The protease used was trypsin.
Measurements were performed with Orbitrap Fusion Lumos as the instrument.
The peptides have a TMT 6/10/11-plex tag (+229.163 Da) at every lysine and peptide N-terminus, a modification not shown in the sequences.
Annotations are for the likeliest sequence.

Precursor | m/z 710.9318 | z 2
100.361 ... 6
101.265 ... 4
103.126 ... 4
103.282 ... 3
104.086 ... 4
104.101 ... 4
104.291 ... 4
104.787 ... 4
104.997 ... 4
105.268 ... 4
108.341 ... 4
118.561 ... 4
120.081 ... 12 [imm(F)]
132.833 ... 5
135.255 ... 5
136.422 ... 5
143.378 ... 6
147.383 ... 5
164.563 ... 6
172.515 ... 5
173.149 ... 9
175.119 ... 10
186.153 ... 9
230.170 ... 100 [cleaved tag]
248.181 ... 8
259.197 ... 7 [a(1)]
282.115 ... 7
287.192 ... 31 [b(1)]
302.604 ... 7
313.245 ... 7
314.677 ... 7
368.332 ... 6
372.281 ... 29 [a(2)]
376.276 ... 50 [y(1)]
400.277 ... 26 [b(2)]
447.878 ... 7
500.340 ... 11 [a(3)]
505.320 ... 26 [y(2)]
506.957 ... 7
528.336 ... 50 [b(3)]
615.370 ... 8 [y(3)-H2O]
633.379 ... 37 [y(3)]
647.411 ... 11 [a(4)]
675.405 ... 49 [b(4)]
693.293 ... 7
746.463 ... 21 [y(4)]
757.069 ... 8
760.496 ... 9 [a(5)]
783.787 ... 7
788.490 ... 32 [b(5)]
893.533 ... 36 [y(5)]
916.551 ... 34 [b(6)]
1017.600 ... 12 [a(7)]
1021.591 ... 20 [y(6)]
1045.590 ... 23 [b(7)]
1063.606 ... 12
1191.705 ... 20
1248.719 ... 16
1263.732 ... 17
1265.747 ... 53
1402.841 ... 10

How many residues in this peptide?
It contains 8 residues.

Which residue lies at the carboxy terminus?
Lysine [K].

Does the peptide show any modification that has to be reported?
No, none.

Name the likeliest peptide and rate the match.
GIQFLQEK, high